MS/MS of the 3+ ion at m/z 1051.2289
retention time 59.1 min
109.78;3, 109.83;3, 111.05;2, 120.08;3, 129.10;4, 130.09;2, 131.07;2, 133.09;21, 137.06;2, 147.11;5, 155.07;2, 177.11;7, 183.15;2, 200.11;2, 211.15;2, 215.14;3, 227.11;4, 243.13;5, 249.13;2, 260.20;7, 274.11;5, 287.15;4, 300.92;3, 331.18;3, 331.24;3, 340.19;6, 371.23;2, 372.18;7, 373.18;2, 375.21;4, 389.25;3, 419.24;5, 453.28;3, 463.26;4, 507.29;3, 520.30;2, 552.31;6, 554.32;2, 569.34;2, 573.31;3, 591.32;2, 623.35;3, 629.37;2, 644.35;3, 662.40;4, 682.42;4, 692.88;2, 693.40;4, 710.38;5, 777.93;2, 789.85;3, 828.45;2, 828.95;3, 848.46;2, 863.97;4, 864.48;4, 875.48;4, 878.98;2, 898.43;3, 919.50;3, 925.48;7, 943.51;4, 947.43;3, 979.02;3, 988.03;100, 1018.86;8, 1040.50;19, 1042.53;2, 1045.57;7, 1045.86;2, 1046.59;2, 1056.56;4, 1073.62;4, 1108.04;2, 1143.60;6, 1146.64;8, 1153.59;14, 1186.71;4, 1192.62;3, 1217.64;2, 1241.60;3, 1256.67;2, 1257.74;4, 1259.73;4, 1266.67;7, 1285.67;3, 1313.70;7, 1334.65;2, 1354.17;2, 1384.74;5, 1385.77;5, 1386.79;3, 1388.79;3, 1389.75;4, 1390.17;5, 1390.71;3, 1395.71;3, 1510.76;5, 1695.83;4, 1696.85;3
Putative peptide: IPEITKPFFIAQAGQDELIDSQSAYELK
Confidence: 0.99
Theoretical neutral mass: 3150.6125 Da
Error: +16.6 ppm
Matched intensity: 31%
Cleavages seen: 22 of 27
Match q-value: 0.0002
Protein: Alpha/beta fold hydrolase (RAK27_00835, A0AAW9JUP3)
Species: Carnobacterium maltaromaticum
Residues the ladder does not order: I1-P2, P7-F9, G14-Q15, S21-Q22
Interpreted peaks:
120.08 immonium F
129.10 y_1-H2O
130.09 y_1-NH3
147.11 y_1
183.15 a_2
211.15 b_2
260.20 y_2
340.19 b_3
371.23 y_3-H2O
389.25 y_3
453.28 b_4
520.30 int. KPFF
552.31 y_4
554.32 b_5
569.34 int. PEITK
623.35 y_5
629.37 b_11++
682.42 b_6
693.40 b_12++
710.38 y_6
878.98 b_16++
925.48 y_8
943.51 b_17++
1040.50 y_9
1045.57 parent-NH3+++
1073.62 b_9
1153.59 y_10
1186.71 b_10
1256.67 b_23-NH3++
1257.74 b_11
1266.67 y_11
1395.71 y_12
1510.76 y_13
1695.83 y_15

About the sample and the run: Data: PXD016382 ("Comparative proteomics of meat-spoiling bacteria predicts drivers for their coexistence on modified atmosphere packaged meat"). Conditions of this sample: material: bacterial cells; medium: meat simulation medium; time: exponential growth phase. Digestion: trypsin. The fragmentation method was HCD, and the measurements were made on Q Exactive HF-X.